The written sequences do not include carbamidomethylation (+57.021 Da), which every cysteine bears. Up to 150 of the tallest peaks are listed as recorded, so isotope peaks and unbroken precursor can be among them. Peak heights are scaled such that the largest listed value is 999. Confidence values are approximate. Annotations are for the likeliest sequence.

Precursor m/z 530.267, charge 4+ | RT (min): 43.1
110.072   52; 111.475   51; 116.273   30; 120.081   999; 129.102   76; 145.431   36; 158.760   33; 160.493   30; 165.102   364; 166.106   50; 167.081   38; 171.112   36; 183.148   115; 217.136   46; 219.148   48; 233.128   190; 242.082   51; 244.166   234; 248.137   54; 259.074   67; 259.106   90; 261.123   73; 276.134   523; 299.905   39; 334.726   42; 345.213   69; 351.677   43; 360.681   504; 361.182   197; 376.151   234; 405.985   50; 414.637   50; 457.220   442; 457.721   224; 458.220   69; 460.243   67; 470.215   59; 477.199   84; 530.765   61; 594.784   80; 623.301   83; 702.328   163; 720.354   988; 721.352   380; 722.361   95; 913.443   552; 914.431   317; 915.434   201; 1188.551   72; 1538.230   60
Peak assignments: 120.08 = imm(F), 720.35 = y6, 913.44 = y16-17^2, 276.13 = b2, 360.68 = y6^2, 721.35 = y6 iso1, 244.17 = y2, 376.15 = int(PYD), 361.18 = y6^2 iso1, 233.13 = int(PY-28), 722.36 = y6 iso2, 259.11 = b2-17, 477.20 = int(PYDT), 623.30 = y5, 594.78 = b10^2, 129.10 = y1-18, 261.12 = int(PY), 1188.55 = b10, 345.21 = y3, 460.24 = y4, 248.14 = a2, 110.07 = imm(H), 351.68 = y6-18^2
Peptide call: FQPPHVHMVDPIPYDTPK
Certainty: 0.90
Matched intensity: 67% | Stretches of unproven order: F1-Q2, P3-D10, P11-I12, P17-K18

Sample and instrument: The origin of the sample is Homo sapiens. Proteolytic enzyme: trypsin. Fragmentation = HCD.